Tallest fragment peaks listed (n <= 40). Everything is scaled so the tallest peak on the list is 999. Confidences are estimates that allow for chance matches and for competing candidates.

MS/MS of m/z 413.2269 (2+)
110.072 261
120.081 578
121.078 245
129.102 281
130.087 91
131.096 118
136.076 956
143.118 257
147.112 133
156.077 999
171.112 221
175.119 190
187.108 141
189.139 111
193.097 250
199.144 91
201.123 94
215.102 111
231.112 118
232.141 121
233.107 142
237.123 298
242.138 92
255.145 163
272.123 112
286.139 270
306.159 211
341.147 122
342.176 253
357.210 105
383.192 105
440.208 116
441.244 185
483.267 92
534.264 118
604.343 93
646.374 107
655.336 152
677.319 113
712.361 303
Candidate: LGDVVSVH - 0.99
Modifications: none
Formula: C36H60N10O12
Calculated mass: 824.4392 Da
Precursor mass error: +0.0 ppm
Share of listed intensity explained: 37%
Backbone bonds with an ion: 7 of 7
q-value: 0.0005
Assigned peaks:
  156.077 y1
  712.361 y7
  286.139 b3
  110.072 H immonium
  143.118 a2
  342.176 y3
  171.112 b2
  441.244 y4
  255.145 y2
  655.336 y6
  272.123 internal GDV

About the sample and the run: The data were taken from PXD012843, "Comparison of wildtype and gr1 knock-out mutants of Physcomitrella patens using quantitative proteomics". In terms of species, the sample is from Physcomitrium patens. Conditions of this sample: material: protonema; treatment: high light; time: 1 h; mixed genotypes: wild type background (plastid roGFP2 sensor line) and gr1 knockout. Cleavage enzyme: trypsin. Run on Q Exactive, fragmented with HCD.